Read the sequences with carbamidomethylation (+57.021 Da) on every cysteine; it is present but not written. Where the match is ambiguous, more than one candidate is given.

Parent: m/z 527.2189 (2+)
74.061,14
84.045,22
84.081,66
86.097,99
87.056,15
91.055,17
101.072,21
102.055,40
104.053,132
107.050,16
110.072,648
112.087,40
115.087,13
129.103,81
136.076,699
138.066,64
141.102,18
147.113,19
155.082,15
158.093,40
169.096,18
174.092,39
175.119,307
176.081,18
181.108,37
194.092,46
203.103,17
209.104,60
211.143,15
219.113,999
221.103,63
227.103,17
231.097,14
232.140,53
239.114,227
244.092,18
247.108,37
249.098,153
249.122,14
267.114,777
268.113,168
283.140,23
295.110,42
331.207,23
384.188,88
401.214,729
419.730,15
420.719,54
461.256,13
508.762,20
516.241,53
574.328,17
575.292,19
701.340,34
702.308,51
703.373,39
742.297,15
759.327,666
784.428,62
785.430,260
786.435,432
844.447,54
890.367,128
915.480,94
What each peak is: 175.12 y1, 401.21 y3, 516.24 y4, 702.31 y6, 759.33 y7, 890.37 y8, 295.11 b2, 158.09 y1-NH3, 384.19 y3-NH3, 742.30 y7-NH3, 267.11 a2, 227.10 internal-PE, 244.09 internal-GGE, 84.05 immonium E-H2O, 102.06 immonium E, 104.05 immonium M, 112.09 immonium R-NH3, 136.08 immonium Y
Sequences that fit:
- YMGGEDPER, 99%
PTMs: none; Formula: C43H64N12O17S; Monoisotopic mass: 1052.4233 Da; Backbone bonds with an ion: 6 of 8; Taxon: Myxococcus xanthus; Neutral mass: 1052.423 Da; Stretches of unproven order: G4-E5, P7-E8

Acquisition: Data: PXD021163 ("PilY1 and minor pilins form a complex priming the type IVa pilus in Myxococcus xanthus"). Origin (species): Myxococcus xanthus DK 1622. Conditions of this sample: strain: DK1622 derivative. Enzyme used for proteolysis: trypsin. Source instrument: Q Exactive.